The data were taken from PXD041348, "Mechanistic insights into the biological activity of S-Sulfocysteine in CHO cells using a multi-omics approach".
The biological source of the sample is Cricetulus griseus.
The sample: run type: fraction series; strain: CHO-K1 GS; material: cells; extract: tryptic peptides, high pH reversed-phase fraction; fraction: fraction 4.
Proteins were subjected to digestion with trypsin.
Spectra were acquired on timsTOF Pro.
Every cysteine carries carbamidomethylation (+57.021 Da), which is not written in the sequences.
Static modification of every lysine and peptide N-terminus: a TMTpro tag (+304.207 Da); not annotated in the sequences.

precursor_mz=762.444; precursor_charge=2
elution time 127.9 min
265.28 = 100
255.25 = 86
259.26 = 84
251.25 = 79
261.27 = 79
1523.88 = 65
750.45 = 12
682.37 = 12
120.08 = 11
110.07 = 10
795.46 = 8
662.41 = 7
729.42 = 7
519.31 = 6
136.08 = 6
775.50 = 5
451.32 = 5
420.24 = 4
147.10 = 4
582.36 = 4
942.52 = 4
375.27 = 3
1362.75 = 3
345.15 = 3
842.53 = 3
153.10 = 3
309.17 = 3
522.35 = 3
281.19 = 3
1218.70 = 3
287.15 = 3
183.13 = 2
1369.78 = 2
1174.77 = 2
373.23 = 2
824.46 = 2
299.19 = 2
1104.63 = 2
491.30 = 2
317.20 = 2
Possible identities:
* DVYIFMK (prob. 0.90)
Monoisotopic mass: 1522.8715 Da | Backbone bonds with an ion: 6 of 6 | Residues the ladder does not order: none
Peaks accounted for:
ion	m/z
p	1523.88
b3	682.37
imm(F)	120.08
b4	795.46
y3	729.42
b2	519.31
imm(Y)	136.08
y1	451.32
b1	420.24
y2	582.36
b5	942.52
y6	1104.63